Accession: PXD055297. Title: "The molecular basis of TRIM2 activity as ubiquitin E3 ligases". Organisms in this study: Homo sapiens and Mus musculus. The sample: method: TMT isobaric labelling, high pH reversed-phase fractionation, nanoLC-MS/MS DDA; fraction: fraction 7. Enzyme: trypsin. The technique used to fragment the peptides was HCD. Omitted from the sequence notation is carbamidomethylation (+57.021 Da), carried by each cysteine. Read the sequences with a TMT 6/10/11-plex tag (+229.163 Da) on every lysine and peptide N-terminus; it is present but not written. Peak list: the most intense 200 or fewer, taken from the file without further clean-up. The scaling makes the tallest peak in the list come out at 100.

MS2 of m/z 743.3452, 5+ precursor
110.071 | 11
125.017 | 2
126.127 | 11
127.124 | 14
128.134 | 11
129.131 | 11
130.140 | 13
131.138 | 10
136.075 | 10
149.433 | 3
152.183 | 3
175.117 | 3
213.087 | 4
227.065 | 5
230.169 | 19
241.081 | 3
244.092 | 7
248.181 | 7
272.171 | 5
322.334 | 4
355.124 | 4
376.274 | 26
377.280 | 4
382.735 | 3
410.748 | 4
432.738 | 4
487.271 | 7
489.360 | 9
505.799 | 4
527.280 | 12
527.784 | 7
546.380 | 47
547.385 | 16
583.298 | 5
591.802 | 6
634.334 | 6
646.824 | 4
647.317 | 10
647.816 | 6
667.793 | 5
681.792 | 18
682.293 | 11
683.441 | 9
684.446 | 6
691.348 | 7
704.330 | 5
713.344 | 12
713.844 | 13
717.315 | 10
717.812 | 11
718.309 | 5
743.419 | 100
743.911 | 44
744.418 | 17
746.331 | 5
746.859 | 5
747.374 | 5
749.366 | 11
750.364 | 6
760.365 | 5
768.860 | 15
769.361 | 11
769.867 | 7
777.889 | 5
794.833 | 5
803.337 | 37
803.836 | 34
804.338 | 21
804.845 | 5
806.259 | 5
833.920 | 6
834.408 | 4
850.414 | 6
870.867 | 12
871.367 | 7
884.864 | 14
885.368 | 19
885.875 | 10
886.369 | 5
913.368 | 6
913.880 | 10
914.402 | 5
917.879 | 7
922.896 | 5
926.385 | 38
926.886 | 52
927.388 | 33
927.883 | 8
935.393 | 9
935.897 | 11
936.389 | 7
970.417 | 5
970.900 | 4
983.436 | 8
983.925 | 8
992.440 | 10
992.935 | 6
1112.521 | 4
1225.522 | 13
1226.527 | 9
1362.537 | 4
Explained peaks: 376.274: y1 +K, 489.360: y2 +L, 546.380: y3 +G, 683.441: y4 +H, 487.271: b2 +QE, 634.334: b3 +F, 749.366: b4 +D, 850.414: b5 +T, 1225.522: b8 +MED, 681.792: b9++ +H, 717.315: b10++ +A, 803.337: b12++ +GD, 884.864: b13++ +Y, 935.393: b14++ +T, 1112.521: b17++ +LLQ, 794.833: b12-NH3++, 926.385: b14-H2O++, 926.886: b14-NH3++, 983.436: b15-NH3++, 244.092: internal-QD, 110.071: imm. H, 136.075: imm. Y, 230.169: cleaved tag, 126.127: reporter ion, 127.124: reporter ion, 128.134: reporter ion, 129.131: reporter ion, 130.140: reporter ion, 131.138: reporter ion, 377.280: y1 iso1, 547.385: y3 iso1, 682.293: b9++ iso1, 684.446: y4 iso1, 717.812: b10++ iso1, 718.309: b10++ iso2, 750.364: b4 iso1, 803.836: b12++ iso1, 804.338: b12++ iso2, 804.845: b12++ iso3, 885.368: b13++ iso1, 885.875: b13++ iso2, 886.369: b13++ iso3, 927.388: b14-NH3++ iso1, 927.883: b14-NH3++ iso2, 935.897: b14++ iso1, 1226.527: b8 iso1
Possible peptides:
* QEFDTMEDHAGDYTLLQDQEGDM[+15.9949]DHGLK	strong, 90%
PTMs: oxidation on M23 | Formula: C151[13C]8H240N38[15N]2O58S2 | Monoisotopic mass: 3711.6711 Da | Precursor error: +5.0 ppm | Share of listed intensity explained: 58% | Backbone bonds with an ion: 15 of 27 | Protein: Microtubule-associated protein tau (Mapt, P10637) | Taxon: Mus musculus